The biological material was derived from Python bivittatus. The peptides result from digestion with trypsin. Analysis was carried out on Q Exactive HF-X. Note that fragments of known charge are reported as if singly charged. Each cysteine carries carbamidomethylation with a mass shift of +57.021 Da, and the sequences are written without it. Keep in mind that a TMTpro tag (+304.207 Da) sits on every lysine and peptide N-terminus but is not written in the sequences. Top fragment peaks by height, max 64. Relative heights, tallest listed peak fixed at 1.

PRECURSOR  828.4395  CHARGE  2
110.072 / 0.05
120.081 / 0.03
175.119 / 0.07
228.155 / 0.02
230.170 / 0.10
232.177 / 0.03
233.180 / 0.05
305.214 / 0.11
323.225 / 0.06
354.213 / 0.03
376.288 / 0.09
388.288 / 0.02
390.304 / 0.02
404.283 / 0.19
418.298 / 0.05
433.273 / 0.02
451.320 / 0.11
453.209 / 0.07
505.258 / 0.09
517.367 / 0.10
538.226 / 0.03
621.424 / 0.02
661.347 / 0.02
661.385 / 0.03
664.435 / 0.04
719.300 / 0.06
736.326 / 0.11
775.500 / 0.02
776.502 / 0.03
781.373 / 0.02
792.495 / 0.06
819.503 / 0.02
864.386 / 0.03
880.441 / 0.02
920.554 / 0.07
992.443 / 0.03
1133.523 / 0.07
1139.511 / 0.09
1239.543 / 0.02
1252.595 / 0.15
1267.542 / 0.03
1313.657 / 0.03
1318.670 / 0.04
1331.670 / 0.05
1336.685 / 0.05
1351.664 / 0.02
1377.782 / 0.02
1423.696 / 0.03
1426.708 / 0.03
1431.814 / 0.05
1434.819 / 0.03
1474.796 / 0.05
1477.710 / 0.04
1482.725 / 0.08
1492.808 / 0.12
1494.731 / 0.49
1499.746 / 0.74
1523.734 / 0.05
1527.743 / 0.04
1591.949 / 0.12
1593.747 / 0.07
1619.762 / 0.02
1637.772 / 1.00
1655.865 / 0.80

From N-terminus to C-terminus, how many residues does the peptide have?
It contains 11 residues.

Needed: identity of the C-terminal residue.
That is tyrosine (Y).

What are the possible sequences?
VIFQQPGERDY
Confidence in the match: very high, 99%

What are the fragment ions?
120.08 imm(F), 305.21 tag ion, 376.29 a1, 404.28 b1, 453.21 y3, 517.37 b2, 664.44 b3, 719.30 y6-NH3, 736.33 y6, 792.50 b4, 864.39 y7, 920.55 b5, 992.44 y8, 1139.51 y9, 1252.60 y10, 1474.80 b10, 1655.87 parent

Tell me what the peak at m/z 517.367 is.
m/z 517.367 = b2; the first 2 residues (VI), charge 1+.

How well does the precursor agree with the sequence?
m/z (calc) = 828.4393; error = +0.3 ppm.

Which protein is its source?
Myosin heavy chain, cardiac muscle isoform isoform X3 (LOC103050634, A0A9F2QWV4), residues 362 to 372.